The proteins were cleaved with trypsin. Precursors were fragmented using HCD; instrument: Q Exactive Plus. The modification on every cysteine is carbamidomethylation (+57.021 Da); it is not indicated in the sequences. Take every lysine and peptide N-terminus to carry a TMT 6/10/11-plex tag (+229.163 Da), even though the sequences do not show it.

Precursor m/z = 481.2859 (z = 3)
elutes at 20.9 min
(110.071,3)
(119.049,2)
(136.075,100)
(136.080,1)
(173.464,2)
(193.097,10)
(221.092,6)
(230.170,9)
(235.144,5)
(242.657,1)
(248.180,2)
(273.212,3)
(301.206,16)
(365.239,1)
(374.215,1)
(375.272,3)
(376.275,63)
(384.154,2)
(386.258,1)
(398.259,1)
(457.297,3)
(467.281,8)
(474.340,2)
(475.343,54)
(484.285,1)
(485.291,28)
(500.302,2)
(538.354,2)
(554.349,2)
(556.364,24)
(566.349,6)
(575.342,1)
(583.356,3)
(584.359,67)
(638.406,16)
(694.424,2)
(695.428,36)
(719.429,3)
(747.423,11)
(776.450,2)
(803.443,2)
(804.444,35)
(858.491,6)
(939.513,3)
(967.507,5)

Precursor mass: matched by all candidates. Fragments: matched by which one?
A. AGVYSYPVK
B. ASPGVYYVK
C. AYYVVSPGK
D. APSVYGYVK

D - APSVYGYVK. Counting the matched b and y ions gives 5 for A, 7 for B, 2 for C and 12 for D.

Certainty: 99%
Fragment assignments:
- 136.075: imm(Y)
- 193.097: int YG-28
- 221.092: int YG
- 230.170: whole tag
- 273.212: a1
- 301.206: b1
- 376.275: y1
- 384.154: int YGY
- 398.259: b2
- 457.297: a3
- 467.281: b3-18
- 475.343: y2
- 485.291: b3
- 556.364: a4
- 566.349: b4-18
- 584.359: b4
- 638.406: y3
- 695.428: y4
- 719.429: a5
- 747.423: b5
- 776.450: a6
- 804.444: b6
- 858.491: y5
- 939.513: a7
- 967.507: b7